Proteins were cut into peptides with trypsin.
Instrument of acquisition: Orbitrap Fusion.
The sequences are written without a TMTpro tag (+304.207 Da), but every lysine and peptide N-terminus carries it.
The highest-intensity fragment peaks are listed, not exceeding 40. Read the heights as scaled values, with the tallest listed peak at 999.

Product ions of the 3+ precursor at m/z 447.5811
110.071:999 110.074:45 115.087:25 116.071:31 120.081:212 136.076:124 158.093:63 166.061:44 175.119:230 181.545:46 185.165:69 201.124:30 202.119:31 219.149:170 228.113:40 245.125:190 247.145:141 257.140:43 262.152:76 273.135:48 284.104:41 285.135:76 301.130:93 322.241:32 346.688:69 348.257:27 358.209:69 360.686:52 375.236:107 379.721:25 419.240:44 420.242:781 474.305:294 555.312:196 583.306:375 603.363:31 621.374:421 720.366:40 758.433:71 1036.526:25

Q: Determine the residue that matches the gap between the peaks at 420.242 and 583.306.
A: The gap comes to 163.064. The residue that fits is tyrosine (Y), residue mass 163.063.

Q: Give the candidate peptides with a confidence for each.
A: DYHFVISR [very strong]

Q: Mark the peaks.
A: 110.071 (immonium H) | 120.081 (immonium F) | 136.076 (immonium Y) | 158.093 (y1-NH3) | 175.119 (y1) | 201.124 (int. IS) | 219.149 (int. FV-CO) | 245.125 (y2-NH3) | 247.145 (int. FV) | 257.140 (int. HF-CO) | 262.152 (y2) | 273.135 (int. YH-CO) | 285.135 (int. HF) | 301.130 (int. YH) | 358.209 (y3-NH3) | 360.686 (b3^2) | 375.236 (y3) | 379.721 (y6^2) | 420.242 (b1) | 474.305 (y4) | 555.312 (a2) | 583.306 (b2) | 603.363 (y5-H2O) | 621.374 (y5) | 720.366 (b3) | 758.433 (y6)

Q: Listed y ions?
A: y1, y2, y3, y4, y5 and y6.

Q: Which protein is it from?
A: Disks large homolog 2 (Dlg2, Q91XM9), residues 707 to 714.

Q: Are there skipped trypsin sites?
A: The peptide contains none.